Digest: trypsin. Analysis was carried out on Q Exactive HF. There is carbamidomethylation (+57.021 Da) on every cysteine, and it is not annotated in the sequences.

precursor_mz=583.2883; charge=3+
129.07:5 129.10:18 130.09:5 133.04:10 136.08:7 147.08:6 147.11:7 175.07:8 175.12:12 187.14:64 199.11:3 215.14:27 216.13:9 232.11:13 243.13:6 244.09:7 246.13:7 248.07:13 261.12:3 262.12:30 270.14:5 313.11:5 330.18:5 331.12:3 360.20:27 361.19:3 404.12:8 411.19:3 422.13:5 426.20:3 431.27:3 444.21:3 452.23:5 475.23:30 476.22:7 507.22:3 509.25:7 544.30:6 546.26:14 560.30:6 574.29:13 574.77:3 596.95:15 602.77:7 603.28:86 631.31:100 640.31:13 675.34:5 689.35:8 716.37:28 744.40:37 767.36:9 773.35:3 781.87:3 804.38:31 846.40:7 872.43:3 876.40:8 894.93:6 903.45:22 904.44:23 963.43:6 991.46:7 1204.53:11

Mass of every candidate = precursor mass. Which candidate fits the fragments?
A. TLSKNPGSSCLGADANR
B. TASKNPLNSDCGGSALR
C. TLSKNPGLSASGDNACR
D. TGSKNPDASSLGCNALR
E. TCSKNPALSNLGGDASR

Option A: TLSKNPGSSCLGADANR. A count of matched b and y ions gives 14 for A, 2 for B, 6 for C, 1 for D and 3 for E.

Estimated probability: 0.90
Annotation: immonium C(cam) = 133.04; y1 = 175.12; a2 = 187.14; b2 = 215.14; internal GAD = 244.09; internal SKN = 330.18; y3 = 360.20; y4 = 475.23; b5 = 544.30; y5 = 546.26; y12++ = 602.77; y6 = 603.28; y7 = 716.37; y15++ = 767.36; b9 = 872.43; y8 = 876.40; y9 = 963.43; y12 = 1204.53